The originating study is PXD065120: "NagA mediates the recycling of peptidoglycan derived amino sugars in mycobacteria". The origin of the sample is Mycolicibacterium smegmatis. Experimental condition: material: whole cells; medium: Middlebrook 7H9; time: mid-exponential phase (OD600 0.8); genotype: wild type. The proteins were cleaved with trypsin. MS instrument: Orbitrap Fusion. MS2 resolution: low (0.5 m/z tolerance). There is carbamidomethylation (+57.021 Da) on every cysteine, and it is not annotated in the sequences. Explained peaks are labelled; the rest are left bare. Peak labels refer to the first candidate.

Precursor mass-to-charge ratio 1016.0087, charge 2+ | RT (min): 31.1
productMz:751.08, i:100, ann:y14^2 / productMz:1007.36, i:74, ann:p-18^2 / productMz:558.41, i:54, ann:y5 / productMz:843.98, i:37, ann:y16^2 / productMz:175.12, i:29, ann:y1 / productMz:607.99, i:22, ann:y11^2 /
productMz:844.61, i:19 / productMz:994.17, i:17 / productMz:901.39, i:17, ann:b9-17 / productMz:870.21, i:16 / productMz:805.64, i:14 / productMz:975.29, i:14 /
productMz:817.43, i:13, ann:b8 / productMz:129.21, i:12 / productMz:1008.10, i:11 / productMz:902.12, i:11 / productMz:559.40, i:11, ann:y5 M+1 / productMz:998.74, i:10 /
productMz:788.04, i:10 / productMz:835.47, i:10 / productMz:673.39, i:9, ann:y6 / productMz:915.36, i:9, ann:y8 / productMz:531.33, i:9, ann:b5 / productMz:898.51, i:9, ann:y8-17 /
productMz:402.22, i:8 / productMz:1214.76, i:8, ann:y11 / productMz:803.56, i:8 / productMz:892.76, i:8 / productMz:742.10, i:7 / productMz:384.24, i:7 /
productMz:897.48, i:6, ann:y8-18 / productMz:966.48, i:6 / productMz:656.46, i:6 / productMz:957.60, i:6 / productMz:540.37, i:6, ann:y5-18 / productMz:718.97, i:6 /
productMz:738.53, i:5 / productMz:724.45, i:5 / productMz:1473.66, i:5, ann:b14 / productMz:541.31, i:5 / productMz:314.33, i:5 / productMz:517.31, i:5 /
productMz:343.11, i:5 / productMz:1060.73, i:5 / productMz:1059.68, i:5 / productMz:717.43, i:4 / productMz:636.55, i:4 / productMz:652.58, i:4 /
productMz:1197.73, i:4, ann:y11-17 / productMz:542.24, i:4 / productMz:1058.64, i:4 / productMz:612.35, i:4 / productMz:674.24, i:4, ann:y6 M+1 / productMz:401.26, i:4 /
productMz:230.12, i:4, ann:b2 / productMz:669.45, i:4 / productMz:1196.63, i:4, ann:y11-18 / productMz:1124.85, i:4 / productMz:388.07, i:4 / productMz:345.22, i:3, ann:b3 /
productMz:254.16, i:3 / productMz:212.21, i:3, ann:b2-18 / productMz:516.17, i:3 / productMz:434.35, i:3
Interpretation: TKDADGNDTVVLEDGGIRR
Confidence: 0.90
Modifications: none | Molecular formula: C82H139N27O33 | Precursor error: -0.0 ppm | Share of listed intensity explained: 60% | Bonds covered: 8 of 18 | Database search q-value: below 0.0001 | Source protein: Acyl-CoA dehydrogenase (MSMEG_5199, A0R2Q7) | Taxon: Mycolicibacterium smegmatis | Neutral mass: 2030.003 Da | Residues whose order the peaks leave open: T1-K2, A4-D5, G6-D8, T9-V11, L12-E13, G15-R18